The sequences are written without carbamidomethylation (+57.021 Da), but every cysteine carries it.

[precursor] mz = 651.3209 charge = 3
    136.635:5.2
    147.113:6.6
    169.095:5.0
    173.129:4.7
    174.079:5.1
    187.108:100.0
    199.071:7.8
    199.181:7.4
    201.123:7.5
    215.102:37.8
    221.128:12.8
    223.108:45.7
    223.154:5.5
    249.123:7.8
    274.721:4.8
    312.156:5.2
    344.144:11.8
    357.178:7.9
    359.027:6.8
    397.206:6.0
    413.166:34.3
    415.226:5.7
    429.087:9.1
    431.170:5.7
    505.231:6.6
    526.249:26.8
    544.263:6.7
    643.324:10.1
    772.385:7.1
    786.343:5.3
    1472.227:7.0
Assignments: [(223.11, "y2 +FG"), (215.10, "b2 +DV"), (344.14, "b3 +E"), (431.17, "b4 +S"), (544.26, "b5 +I"), (643.32, "b6 +V"), (772.39, "b7 +E"), (413.17, "b4-H2O"), (526.25, "b5-H2O"), (187.11, "a2"), (173.13, "int(SI-CO)"), (201.12, "int(SI)"), (221.13, "int(TF-CO)"), (249.12, "int(TF)"), (357.18, "int(VEQ)")]
Peptide: DVESIVEQLNSDVLSTFG
Chance of being right: 0.90
PTMs: none; Elemental formula: C84H134N20O33; Monoisotopic mass: 1950.9422 Da; Explained intensity: 77%; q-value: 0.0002; Precursor neutral mass: 1950.941 Da

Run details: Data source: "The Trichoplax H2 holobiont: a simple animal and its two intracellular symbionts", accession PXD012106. The sample comes from Trichoplax sp. H2. Enzyme used for proteolysis: trypsin. Spectra were recorded on Q Exactive using HCD fragmentation.